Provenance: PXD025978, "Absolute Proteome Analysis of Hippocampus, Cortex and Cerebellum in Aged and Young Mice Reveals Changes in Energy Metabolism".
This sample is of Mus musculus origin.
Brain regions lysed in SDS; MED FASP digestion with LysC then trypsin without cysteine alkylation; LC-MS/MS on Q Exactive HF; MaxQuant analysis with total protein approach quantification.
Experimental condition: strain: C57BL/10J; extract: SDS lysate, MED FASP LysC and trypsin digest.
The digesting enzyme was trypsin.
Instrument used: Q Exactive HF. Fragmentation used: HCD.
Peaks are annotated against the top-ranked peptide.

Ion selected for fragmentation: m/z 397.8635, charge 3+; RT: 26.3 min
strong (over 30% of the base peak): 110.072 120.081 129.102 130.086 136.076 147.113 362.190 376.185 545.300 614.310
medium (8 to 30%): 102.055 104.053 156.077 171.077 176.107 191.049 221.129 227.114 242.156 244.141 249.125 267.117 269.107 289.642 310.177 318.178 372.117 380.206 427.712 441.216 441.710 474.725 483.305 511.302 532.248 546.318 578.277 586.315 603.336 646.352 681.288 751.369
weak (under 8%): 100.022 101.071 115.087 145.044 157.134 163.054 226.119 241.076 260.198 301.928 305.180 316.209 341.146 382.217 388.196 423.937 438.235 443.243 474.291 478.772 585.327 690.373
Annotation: {"110.072": "imm(H)", "129.102": "y1-H2O", "147.113": "y1", "376.185": "b7^2", "130.086": "y1-NH3", "136.076": "imm(Y)", "614.310": "b6", "380.206": "b4-H2O", "289.642": "y4^2", "227.114": "b2-NH3", "104.053": "imm(M)", "751.369": "b7", "511.302": "b5", "441.216": "y3", "244.141": "b2", "310.177": "y2", "441.710": "b8^2", "483.305": "a5", "586.315": "a6", "269.107": "int. HM", "681.288": "y5", "474.725": "y8^2", "578.277": "y4", "372.117": "int. CHM", "341.146": "y5^2", "241.076": "int. CH"}
Match: SRPGLCHMYK - 0.99
Mods: none; Precursor mass error: -0.2 ppm; Cleavages seen: 6 of 9; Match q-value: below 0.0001; Protein: Isoform 4 of Myelin basic protein (Mbp, P04370-4); Location: 74-83; Protein's organism: Mus musculus; Order not shown by the fragments: S1-R2, P3-L5